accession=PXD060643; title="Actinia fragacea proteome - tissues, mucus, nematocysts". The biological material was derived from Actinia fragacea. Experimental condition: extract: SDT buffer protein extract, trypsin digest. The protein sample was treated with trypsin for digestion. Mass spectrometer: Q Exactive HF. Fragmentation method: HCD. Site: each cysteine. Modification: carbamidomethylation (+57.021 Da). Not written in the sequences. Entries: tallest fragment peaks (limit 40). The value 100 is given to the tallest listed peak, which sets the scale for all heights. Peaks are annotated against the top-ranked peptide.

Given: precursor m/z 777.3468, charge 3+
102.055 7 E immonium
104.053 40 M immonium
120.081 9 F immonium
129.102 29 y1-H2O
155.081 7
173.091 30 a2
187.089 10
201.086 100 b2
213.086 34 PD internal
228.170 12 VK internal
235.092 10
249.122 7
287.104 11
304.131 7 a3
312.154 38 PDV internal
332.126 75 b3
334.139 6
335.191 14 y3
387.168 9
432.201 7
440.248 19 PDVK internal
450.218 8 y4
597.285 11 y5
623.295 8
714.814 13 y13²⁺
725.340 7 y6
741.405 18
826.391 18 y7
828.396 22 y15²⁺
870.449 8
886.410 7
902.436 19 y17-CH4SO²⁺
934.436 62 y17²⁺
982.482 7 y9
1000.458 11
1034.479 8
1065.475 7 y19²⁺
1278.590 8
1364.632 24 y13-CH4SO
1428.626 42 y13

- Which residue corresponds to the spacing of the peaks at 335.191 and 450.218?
  The residue matching the gap of 115.027 is aspartate (D), residue mass 115.027.

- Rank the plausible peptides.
  1) AEMMPDVKPDM[Oxidation]SGVTQFDSTK (confident, 99%)